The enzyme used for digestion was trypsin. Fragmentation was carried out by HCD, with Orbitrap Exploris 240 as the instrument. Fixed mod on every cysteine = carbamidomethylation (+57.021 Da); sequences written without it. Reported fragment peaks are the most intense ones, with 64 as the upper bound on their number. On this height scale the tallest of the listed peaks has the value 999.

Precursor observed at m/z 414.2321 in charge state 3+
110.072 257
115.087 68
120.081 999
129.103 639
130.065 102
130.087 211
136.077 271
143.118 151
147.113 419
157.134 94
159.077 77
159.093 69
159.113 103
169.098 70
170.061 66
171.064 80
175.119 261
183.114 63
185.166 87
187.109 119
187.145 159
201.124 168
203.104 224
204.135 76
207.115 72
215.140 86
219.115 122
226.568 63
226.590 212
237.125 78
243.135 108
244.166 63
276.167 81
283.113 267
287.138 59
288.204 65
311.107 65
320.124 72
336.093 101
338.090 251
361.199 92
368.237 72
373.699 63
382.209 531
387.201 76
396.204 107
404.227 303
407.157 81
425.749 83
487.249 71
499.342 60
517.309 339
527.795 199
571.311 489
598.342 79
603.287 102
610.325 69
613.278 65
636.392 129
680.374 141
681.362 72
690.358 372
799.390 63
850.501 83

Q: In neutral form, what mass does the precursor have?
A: The expression (m/z − 1.00728) × 3 evaluates to 1239.674 Da.

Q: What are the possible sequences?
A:
* VSGFDVHRPVK: high

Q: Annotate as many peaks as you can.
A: 147.113 -> y1 | 499.342 -> y4 | 636.392 -> y5 | 368.237 -> y6++ | 850.501 -> y7 | 425.749 -> y7++ | 527.795 -> y9++ | 571.311 -> y10++ | 187.109 -> b2 | 129.103 -> y1-H2O | 130.087 -> y1-NH3 | 169.098 -> b2-H2O | 159.113 -> a2 | 320.124 -> int(GFD) | 407.157 -> int(SGFD) | 110.072 -> H immonium | 120.081 -> F immonium